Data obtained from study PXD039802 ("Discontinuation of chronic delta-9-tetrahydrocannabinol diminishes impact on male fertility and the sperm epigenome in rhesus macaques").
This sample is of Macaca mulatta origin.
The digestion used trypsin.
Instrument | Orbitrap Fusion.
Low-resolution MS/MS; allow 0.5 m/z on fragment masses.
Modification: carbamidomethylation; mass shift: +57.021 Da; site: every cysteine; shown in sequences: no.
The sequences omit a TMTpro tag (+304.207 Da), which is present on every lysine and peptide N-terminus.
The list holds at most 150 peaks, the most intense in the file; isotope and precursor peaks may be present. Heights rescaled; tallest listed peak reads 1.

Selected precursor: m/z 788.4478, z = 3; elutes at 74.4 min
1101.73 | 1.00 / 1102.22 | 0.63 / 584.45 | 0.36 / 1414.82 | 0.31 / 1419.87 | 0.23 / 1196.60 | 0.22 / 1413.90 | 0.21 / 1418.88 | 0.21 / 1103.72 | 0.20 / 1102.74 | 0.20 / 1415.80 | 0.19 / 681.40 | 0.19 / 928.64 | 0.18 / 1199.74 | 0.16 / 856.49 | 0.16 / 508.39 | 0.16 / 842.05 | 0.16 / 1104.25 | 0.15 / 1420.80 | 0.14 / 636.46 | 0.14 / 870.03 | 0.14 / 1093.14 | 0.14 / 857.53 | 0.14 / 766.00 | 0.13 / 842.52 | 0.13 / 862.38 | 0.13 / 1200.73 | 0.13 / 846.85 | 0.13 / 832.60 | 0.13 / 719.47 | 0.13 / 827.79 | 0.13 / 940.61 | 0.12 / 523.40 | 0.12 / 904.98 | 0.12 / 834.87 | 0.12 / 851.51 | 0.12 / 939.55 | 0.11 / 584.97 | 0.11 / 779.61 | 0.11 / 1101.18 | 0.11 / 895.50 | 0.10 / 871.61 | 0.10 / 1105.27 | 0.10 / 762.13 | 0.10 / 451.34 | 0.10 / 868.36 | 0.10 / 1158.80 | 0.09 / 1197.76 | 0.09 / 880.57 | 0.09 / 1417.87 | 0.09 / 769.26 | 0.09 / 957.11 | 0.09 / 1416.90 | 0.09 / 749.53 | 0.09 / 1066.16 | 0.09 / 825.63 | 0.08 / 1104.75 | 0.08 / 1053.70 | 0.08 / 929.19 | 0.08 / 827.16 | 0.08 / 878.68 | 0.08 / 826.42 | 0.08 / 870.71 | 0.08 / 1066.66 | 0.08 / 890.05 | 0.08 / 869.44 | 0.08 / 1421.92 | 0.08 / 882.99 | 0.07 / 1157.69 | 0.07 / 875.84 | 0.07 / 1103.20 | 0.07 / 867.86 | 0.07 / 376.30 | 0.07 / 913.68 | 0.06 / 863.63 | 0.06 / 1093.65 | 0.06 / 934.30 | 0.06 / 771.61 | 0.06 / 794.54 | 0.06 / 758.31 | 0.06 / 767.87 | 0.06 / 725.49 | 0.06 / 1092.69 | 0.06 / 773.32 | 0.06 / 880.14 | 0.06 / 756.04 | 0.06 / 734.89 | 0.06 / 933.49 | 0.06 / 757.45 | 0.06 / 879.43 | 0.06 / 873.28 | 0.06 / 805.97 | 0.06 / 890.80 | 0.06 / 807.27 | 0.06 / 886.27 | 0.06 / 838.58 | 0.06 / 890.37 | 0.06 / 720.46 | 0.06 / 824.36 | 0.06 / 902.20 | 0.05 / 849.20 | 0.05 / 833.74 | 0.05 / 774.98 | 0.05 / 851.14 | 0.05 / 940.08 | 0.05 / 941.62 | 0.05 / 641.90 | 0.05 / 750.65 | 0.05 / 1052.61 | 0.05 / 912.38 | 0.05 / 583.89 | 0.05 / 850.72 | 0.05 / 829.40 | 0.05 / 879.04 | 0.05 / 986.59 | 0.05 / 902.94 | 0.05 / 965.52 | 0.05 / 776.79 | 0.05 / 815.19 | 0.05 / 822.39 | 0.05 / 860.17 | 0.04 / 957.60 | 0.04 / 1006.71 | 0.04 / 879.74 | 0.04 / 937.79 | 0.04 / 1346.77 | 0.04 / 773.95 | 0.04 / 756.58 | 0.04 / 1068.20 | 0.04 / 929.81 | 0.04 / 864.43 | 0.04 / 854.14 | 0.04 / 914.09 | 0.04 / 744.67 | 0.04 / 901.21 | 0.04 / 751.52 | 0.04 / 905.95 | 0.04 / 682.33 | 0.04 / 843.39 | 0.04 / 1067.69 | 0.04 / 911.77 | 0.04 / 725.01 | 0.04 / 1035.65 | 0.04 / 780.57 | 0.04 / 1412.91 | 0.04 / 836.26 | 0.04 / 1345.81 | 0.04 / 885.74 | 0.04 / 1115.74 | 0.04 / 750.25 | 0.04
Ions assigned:
- y5++, 584.45
- b8, 1196.60
- b4, 681.40
- b11++, 928.64
- y2, 508.39
- y9++, 842.05
- y3, 940.61
- b6, 895.50
- y1, 451.34
- b8 isotope, 1197.76
- b12++, 957.11
- y4, 1053.70
- b5, 794.54
- y3 isotope, 941.62
- b4 isotope, 682.33
Match: SSSDLTWDNLKGK (good)
Theoretical neutral mass: 2362.3314 Da; Precursor error: -4.2 ppm; Intensity explained: 14%; Backbone bonds with an ion: 8 of 12; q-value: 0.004; Stretches of unproven order: S1-D4, W7-D8